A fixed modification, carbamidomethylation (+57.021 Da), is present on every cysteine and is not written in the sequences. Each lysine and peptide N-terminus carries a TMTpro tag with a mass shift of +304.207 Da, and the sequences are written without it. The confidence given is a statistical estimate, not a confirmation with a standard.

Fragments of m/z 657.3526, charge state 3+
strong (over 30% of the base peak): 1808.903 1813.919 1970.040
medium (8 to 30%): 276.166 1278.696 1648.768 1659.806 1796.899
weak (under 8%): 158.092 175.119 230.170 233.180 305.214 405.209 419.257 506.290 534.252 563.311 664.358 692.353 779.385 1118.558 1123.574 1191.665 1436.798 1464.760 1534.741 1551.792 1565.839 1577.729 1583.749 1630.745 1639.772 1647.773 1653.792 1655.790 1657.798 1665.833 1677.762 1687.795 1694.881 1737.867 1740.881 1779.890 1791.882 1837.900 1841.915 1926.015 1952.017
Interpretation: NSGESPQKEETR
Match confidence: confident, 99%
Modified residues: only the fixed ones; Elemental formula: C69[13C]14H138N20[15N]4O30; Matched intensity: 42%; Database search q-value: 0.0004; From protein: Supervillin isoform X1 (SVIL, A0A9F5IXR4); Residues: 1807-1818; Species: Python bivittatus; Observed mass: 1969.036 Da; Residues whose order the peaks leave open: P6-K8
Fragment annotation: y1 +R = 175.119 | y2 +T = 276.166 | y3 +E = 405.209 | y4 +E = 534.252 | y7 +PQK = 1191.665 | y8 +S = 1278.696 | y10 +GE = 1464.760 | y11 +S = 1551.792 | b1 +N = 419.257 | b2 +S = 506.290 | b3 +G = 563.311 | b4 +E = 692.353 | b5 +S = 779.385 | b8 +PQK = 1436.798 | b9 +E = 1565.839 | b10 +E = 1694.881 | y1-NH3 = 158.092 | a4 = 664.358 | parent = 1970.040 | cleaved tag = 305.214

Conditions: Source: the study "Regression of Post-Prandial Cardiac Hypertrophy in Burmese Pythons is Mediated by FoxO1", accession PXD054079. The sample material stems from Python bivittatus. Experimental condition: material: heart ventricle tissue; mixed: pooled feeding timepoints (TMT multiplex). Protein digestion was performed with trypsin. The instrument was Q Exactive HF-X. Charge deconvolution was applied to those fragments whose charge was readable.